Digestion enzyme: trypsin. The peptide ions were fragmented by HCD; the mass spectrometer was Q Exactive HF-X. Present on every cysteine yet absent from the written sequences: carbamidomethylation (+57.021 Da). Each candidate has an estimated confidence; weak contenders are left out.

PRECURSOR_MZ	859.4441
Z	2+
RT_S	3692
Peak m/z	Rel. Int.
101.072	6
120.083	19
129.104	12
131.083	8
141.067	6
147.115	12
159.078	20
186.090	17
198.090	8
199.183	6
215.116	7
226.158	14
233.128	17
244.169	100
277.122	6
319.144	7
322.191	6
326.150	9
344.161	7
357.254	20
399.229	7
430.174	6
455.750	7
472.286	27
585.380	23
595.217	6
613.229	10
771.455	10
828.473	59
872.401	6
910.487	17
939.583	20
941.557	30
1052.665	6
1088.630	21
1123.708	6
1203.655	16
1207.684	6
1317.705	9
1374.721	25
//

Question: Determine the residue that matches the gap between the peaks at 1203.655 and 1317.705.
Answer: Delta = 114.050; match: asparagine (N) (residue mass 114.043).

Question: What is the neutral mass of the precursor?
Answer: By the relation M = (m/z − 1.00728) × 2, M is 1716.874 Da.

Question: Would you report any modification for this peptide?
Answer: No, none.

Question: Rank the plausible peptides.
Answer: GTGQGNDFLGWIDLPK
ID confidence: 0.99

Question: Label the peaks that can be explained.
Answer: Imm-Q (101.072), Imm-F (120.083), y1-H2O (129.104), a2 (131.083), b2-H2O (141.067), y1 (147.115), b2 (159.078), int GQ (186.090), b3-H2O (198.090), y2-H2O (226.158), y2 (244.169), b4-H2O (326.150), b4 (344.161), y3 (357.254), y4 (472.286), b7-NH3 (613.229), y6 (771.455), y7 (828.473), b9-H2O (872.401), y8 (941.557), y9 (1088.630), y10 (1203.655), y11 (1317.705), y12 (1374.721)

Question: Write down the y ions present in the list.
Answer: y1, y2, y3, y4, y6, y7, y8, y9, y10, y11 and y12.

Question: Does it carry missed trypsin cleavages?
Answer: Zero missed sites.

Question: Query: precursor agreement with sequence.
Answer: Calculated m/z 859.4308 implies an error of +15.4 ppm.

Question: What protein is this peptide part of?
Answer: Glucose-6-phosphate isomerase (pgi, A0AAW9K0W1, Carnobacterium maltaromaticum), residues 37 to 52.